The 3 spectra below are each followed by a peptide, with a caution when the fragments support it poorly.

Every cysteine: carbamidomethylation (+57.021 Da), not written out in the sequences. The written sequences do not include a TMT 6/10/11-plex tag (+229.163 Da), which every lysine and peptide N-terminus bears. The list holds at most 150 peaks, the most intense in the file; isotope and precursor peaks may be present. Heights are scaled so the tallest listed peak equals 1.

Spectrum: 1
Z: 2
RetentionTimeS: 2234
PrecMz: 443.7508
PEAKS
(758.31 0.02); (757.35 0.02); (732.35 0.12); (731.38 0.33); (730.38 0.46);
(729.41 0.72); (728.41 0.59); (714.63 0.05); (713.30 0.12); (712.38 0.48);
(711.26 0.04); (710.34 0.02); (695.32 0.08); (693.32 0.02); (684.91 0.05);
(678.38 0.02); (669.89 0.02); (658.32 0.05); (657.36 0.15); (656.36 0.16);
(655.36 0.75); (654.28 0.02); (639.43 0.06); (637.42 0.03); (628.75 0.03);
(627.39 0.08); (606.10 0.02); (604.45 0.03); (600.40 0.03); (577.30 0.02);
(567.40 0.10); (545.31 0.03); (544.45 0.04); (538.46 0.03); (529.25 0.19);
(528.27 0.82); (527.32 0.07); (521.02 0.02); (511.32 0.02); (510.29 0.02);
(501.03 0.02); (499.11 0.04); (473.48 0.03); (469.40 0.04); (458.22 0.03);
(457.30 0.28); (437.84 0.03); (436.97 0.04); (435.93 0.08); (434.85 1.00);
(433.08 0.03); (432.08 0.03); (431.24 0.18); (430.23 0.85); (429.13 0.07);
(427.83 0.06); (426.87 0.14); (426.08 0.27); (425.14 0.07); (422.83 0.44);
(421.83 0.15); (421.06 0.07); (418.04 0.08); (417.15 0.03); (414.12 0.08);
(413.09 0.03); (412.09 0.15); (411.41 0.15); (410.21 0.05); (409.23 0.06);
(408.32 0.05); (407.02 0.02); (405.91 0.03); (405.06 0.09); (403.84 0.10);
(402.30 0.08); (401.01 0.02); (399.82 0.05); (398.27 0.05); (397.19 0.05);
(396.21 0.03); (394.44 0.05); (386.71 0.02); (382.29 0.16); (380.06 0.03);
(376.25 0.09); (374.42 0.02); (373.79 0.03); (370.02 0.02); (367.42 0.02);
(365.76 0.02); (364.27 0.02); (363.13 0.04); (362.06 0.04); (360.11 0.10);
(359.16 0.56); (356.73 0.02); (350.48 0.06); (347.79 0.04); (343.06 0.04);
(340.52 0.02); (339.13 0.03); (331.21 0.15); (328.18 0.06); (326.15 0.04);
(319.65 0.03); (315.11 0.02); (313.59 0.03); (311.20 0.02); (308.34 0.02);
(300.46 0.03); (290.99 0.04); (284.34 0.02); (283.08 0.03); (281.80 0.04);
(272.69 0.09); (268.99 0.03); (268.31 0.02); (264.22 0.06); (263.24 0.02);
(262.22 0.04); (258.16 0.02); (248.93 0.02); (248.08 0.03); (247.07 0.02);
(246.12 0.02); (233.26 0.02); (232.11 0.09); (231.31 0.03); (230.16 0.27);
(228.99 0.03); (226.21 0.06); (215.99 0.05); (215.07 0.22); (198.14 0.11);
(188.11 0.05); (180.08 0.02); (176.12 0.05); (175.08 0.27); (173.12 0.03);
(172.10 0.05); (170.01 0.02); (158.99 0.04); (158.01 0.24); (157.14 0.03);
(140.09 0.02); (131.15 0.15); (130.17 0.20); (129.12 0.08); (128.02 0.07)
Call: no confident match

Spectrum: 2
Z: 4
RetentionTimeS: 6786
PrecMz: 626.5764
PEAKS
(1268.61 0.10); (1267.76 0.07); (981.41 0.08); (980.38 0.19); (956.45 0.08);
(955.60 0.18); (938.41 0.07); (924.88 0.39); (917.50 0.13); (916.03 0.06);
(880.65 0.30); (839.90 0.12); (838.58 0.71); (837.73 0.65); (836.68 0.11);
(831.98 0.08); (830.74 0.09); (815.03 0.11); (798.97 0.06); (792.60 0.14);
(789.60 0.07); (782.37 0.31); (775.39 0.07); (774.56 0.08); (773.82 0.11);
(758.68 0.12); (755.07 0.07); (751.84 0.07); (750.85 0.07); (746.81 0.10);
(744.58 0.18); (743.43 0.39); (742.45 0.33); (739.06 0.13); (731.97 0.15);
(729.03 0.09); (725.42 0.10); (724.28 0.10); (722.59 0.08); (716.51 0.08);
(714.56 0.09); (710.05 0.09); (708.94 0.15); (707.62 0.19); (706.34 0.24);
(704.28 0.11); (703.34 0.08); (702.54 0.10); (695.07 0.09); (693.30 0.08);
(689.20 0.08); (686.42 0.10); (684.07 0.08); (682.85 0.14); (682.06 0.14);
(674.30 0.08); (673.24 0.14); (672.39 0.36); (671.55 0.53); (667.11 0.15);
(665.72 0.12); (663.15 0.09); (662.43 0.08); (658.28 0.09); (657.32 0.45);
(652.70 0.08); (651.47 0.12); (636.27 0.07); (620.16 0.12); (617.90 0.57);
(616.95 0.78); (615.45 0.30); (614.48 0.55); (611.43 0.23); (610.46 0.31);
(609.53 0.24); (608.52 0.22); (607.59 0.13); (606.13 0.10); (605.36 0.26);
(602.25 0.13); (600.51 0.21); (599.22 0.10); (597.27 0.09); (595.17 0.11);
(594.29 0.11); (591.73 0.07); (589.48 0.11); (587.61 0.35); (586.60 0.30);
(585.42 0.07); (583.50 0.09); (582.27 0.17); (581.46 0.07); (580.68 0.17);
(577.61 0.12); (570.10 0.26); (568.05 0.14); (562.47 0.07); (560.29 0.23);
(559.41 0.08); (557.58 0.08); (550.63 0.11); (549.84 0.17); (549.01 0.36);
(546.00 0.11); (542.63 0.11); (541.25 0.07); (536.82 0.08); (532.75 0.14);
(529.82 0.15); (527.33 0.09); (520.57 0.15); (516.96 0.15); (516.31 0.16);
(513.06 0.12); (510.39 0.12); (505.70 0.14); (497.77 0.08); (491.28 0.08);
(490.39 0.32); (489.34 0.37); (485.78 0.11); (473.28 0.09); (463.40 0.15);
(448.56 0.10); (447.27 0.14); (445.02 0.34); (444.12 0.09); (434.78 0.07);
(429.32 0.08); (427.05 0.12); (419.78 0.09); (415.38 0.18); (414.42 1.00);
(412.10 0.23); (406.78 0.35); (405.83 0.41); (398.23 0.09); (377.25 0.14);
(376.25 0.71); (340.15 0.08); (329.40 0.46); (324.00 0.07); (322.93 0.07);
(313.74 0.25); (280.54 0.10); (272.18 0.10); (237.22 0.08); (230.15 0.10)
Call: no reliable match

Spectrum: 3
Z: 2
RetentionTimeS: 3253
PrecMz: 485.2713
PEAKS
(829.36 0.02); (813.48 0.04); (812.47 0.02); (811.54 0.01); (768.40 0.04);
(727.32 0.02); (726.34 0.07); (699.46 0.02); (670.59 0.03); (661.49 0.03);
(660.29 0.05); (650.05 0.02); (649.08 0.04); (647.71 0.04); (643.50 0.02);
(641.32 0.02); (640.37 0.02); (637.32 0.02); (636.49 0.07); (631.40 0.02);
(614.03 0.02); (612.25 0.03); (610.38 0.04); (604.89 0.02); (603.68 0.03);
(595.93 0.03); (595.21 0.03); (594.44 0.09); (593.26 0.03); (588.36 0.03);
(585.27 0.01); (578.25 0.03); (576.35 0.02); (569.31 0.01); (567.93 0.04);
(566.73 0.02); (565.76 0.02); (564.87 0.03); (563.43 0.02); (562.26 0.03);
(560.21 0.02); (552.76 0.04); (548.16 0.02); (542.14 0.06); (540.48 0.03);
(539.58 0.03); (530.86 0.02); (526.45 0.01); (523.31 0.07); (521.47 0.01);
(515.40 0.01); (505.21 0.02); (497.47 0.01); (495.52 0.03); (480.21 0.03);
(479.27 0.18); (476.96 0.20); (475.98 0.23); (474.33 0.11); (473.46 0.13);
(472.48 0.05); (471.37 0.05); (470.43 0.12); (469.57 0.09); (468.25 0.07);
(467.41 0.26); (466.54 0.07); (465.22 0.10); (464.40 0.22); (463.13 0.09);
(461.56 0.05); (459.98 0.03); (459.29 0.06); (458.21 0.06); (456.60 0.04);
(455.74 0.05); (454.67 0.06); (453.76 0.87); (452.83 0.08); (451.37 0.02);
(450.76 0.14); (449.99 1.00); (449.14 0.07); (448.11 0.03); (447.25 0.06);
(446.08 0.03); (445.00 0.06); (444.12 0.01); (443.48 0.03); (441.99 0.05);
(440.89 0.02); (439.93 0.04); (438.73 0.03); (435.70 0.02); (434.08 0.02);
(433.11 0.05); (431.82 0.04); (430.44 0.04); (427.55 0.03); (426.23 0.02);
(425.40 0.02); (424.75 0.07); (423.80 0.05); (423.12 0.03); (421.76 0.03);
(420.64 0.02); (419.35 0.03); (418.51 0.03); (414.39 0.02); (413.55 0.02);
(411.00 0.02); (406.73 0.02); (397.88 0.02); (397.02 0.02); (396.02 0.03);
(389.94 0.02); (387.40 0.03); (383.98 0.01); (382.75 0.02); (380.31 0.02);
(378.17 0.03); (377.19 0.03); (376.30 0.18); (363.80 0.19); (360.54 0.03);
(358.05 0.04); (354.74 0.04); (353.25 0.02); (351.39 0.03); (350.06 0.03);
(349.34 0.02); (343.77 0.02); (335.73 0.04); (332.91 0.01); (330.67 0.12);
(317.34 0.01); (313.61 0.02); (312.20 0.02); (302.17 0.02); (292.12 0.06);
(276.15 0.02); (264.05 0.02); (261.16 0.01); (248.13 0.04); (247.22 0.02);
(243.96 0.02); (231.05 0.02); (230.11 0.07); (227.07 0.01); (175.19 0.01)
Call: unidentified

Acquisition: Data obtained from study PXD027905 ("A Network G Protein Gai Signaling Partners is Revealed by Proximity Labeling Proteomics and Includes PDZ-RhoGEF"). Sampled organism(s): Homo sapiens. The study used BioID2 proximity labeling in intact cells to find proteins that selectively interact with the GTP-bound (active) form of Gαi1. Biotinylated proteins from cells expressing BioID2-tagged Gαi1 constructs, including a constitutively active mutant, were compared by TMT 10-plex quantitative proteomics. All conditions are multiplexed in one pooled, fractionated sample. Proteins were subjected to digestion with trypsin. For these measurements the instrument was Orbitrap Fusion and fragmentation was done by CID. Expect fragment mass errors of up to 0.5 m/z.